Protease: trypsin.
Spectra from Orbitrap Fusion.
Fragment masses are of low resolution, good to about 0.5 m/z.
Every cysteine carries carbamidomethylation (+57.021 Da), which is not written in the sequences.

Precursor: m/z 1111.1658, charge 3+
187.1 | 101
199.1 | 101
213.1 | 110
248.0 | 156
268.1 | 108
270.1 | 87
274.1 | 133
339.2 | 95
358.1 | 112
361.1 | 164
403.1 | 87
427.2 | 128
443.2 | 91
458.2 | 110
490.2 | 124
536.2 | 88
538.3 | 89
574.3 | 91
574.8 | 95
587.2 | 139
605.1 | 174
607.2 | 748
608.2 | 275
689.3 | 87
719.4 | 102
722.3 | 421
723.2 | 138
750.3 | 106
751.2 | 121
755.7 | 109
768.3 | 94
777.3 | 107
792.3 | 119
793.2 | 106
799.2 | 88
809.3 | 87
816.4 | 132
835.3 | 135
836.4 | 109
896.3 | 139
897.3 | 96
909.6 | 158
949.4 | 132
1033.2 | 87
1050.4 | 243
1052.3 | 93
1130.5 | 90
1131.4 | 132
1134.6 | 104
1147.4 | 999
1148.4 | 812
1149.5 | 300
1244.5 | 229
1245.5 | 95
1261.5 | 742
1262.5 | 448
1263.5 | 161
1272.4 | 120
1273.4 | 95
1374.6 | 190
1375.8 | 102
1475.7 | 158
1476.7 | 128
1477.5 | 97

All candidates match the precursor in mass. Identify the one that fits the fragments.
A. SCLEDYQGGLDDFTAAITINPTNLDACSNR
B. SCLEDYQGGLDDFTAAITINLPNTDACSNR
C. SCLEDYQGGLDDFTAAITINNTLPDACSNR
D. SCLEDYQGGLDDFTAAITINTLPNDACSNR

SCLEDYQGGLDDFTAAITINPTNLDACSNR, labeled A.

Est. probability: 99%
Labelled peaks:
248.0 b2
358.1 y3-H2O
361.1 b3
490.2 b4
536.2 y4
574.3 y10 2+
587.2 b5-H2O
605.1 b5
607.2 y5
608.2 y5 isotope
722.3 y6
723.2 y6 isotope
750.3 b6-H2O
768.3 b6
835.3 y7
896.3 b7
897.3 b7 isotope
949.4 y8
1050.4 y9
1130.5 y10-NH3
1147.4 y10
1148.4 y10 isotope
1244.5 y11-NH3
1245.5 y11-NH3 isotope
1261.5 y11
1262.5 y11 isotope
1374.6 y12
1375.8 y12 isotope
1475.7 y13
1476.7 y13 isotope